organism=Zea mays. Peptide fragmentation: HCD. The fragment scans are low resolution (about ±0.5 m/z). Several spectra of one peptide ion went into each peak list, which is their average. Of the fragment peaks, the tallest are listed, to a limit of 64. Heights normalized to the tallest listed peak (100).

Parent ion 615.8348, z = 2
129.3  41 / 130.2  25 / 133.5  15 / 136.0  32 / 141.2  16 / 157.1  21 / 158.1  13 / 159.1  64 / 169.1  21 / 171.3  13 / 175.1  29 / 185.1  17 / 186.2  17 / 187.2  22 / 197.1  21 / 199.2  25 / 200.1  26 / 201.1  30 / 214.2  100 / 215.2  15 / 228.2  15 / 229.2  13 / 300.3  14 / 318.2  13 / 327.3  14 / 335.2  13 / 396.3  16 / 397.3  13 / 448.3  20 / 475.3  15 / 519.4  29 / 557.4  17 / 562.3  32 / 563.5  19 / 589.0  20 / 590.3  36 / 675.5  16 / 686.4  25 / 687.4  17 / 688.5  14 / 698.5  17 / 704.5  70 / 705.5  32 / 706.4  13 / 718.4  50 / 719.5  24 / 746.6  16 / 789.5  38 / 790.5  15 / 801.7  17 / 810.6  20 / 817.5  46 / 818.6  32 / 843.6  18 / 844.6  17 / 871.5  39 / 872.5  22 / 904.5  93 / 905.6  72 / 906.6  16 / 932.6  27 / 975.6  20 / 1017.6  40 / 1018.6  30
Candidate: VNISLNAAIC[Carbamidomethyl]R (99%)
Calculated monoisotopic mass: 1229.6550 Da; Backbone bonds with an ion: 9 of 10
Ion assignments:
mz,ion
214.2,b2
904.5,y8
704.5,y6
817.5,y7
1017.6,y9
590.3,y5
705.5,y6 isotope
1018.6,y9 isotope
175.1,y1
519.4,y4
197.1,b2-NH3
448.3,y3
186.2,a2
396.3,b4-H2O
327.3,b3
335.2,y2
318.2,y2-NH3